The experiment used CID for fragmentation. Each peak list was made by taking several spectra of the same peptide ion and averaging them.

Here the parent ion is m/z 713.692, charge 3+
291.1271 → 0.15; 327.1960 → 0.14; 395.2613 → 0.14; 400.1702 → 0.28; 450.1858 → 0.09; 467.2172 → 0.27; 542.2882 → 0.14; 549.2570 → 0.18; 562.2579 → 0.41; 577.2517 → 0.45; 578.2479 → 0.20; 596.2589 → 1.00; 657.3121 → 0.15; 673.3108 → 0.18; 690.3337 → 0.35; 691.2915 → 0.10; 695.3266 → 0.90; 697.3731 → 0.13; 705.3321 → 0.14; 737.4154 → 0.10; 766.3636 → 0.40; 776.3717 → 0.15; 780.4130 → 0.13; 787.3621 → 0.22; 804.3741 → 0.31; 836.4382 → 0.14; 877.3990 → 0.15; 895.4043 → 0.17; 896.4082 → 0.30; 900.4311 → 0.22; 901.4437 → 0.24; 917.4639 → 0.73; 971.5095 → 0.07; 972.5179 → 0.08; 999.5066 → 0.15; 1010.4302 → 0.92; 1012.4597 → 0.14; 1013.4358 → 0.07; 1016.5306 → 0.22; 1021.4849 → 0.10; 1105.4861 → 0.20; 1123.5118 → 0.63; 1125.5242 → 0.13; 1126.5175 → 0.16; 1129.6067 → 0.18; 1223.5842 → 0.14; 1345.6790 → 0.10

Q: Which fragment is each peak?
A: y_3 +YER 467.2172, y_4 +E 596.2589, y_5 +V 695.3266, y_6 +A 766.3636, y_7 +E 895.4043, y_8 +D 1010.4302, y_9 +L 1123.5118, y_9^2 562.2579, b_5 577.2517, b_6 +L 690.3337, b_7 +N 804.3741, b_8 +L 917.4639, b_9 +V 1016.5306, b_10 +L 1129.6067, y_3-17 450.1858, y_4-18 578.2479, y_7-18 877.3990, y_9-18 1105.4861, b_6-17 673.3108, b_7-17 787.3621, b_8-17 900.4311, b_9-17 999.5066, a_5 549.2570, a_7 776.3717, NLV internal 327.1960, b_8-17 13C 901.4437

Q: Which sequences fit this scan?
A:
* GYDQLLNLVLDEAVEYER, 0.99

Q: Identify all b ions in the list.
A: b5, b6, b7, b8, b9 and b10.

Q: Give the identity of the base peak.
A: Assignment for m/z 596.2589: y_4, i.e. the last 4 residues (EYER), charge 1+.

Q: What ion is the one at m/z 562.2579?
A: m/z 562.2579, ion y_9^2, the last 9 residues (LDEAVEYER), charge 2+.